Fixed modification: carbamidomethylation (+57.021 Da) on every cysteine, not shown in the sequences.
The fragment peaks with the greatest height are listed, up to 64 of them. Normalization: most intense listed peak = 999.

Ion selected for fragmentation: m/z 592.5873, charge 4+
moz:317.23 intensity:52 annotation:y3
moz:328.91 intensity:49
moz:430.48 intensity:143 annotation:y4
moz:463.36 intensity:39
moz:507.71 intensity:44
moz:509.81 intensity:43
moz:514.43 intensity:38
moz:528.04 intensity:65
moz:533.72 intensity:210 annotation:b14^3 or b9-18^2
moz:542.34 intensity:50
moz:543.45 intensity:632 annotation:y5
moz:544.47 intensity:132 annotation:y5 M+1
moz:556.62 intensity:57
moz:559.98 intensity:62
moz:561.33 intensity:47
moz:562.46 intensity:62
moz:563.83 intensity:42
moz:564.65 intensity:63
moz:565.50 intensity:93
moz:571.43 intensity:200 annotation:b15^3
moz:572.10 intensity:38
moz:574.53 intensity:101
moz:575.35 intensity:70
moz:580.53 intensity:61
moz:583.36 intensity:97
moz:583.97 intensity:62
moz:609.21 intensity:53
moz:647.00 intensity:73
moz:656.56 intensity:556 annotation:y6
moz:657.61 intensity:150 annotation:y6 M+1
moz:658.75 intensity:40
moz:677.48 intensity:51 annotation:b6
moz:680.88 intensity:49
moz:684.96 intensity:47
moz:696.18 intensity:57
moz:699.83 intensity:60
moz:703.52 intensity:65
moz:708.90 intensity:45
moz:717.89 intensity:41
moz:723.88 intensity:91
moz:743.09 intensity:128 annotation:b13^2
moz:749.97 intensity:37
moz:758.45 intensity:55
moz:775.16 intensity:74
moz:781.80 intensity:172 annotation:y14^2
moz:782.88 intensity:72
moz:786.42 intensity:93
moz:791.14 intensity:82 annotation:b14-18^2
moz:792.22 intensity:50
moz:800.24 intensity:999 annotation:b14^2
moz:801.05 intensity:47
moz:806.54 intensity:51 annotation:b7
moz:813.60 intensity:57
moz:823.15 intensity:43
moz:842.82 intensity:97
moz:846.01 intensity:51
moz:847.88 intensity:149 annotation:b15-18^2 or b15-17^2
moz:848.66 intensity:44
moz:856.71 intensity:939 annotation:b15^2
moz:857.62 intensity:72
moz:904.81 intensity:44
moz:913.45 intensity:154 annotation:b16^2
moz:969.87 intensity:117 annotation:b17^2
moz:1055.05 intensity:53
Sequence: IAHEILEYNKGTDNLILLGIK (confidence 0.99)
Theoretical neutral mass: 2366.3209 Da
Error: -0.4 ppm
From protein: Bifunctional protein PyrR (pyrR, A6QG99)
Position in protein: 19-39
Protein's organism: Staphylococcus aureus

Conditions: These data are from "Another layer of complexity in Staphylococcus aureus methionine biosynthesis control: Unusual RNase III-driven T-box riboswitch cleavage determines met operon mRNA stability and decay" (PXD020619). The origin of the sample is Staphylococcus aureus subsp. aureus str. Newman. Proteins were subjected to digestion with trypsin. Ion dissociation was performed by CID. Low-resolution MS/MS; allow 0.5 m/z on fragment masses.